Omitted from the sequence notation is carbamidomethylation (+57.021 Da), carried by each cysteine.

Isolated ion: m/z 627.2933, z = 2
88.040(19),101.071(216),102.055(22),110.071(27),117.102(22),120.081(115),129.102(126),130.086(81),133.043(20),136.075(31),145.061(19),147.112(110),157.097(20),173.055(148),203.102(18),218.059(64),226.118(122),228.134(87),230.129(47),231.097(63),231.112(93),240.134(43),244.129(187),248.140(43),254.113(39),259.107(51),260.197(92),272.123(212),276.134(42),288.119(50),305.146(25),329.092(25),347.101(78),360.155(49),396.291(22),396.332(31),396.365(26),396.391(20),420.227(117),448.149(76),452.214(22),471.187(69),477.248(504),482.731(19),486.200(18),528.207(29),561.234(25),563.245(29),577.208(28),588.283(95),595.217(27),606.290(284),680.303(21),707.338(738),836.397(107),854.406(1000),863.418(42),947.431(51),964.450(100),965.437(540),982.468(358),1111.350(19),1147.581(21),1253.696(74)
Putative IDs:
1) DGVQFTEGCIK (confidence 99%)
Modified residues: only the fixed ones
Bond coverage: 9 of 10
Matched peaks:
ion	m/z
y7	854.406
y6	707.338
y8-NH3	965.437
y4	477.248
y8	982.468
y5	606.290
imm(Q)	101.071
b3	272.123
a3	244.129
b2	173.055
y1-H2O	129.102
y3	420.227
imm(F)	120.081
y1	147.112
y7-H2O	836.397
y8-H2O	964.450
y5-H2O	588.283
y2	260.197
int(VQ)	228.134
y1-NH3	130.086
int(EGC)	347.101
int(TEGC)	448.149
int(GC)	218.059
int(TE)	231.097
int(TEG)	288.119
int(QF-CO)	248.140
int(QF)	276.134
b3-H2O	254.113
int(EGC-H2O)	329.092
imm(E)	102.055
int(GV)	157.097
imm(C(cam))	133.043
y8-H2O++	482.731
a1	88.040
a2	145.061
int(TE-CO)	203.102

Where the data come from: Sample origin: Schistosoma mansoni. The sample: material: esophageal fragment of adult worm; time: adult, 45 days after mouse infection. Protease used: trypsin. Spectrometer: Q Exactive HF.